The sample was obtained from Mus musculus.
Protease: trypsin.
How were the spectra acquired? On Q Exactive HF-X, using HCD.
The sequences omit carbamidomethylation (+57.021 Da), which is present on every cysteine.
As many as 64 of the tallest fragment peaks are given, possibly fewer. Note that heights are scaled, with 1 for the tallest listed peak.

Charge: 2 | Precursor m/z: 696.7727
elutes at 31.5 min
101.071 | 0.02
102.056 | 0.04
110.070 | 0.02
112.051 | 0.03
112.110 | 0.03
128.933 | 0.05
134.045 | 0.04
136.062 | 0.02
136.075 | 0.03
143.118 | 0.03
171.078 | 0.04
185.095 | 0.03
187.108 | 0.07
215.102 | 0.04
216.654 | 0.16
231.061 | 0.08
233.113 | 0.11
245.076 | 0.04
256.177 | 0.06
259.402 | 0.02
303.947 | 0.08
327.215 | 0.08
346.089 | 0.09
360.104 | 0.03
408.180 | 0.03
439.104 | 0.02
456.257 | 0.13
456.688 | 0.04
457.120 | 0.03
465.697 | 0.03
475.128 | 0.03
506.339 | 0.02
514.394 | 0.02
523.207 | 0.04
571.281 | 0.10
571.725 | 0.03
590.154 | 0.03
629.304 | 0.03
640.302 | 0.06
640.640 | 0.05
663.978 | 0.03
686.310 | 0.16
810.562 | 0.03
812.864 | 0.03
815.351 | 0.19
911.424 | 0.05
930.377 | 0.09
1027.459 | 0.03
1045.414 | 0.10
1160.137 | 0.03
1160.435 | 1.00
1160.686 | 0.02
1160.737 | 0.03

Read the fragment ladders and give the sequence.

The precursor at m/z 696.7727, charge 2+, has a neutral mass of 1391.531 Da.

Series: b; read from: N-terminus; start: a proton (1.007):
b2 256.177: +255.170 = maybe R + V; order not shown
b3 327.215: +71.038 = A
b4 456.257: +129.042 = E
b5 571.281: +115.024 = D
b6 686.310: +115.029 = D
b7 815.351: +129.041 = E
b8 930.377: +115.026 = D
b9 1045.414: +115.037 = D
b10 1160.435: +115.021 = D
Remainder from the last b ion to MH+ minus water: 214.09 = maybe D + V; order not shown

Together the steps give (255.170 Da)AEDDEDDD(214.09 Da), with each open stretch written as its mass.

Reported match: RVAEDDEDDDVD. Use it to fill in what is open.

The gap of 255.170 is RV, calculated 255.170.
The gap of 214.09 is VD, calculated 214.095.
Whole peptide: calculated 1391.532 Da, measured 1391.531.

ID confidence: very high
Peak annotations: imm. E 102.056; y1 134.045; y2-18 215.102; int. DD 231.061; y2 233.113; int. ED 245.076; b2 256.177; b3 327.215; int. DDD 346.089; int. EDD 360.104; b7^2+ 408.180; b4 456.257; b8-18^2+ 456.688; b8^2+ 465.697; int. DDED 475.128; b9^2+ 523.207; b5 571.281; b6 686.310; b7 815.351; b8 930.377; b9 1045.414; b10 1160.435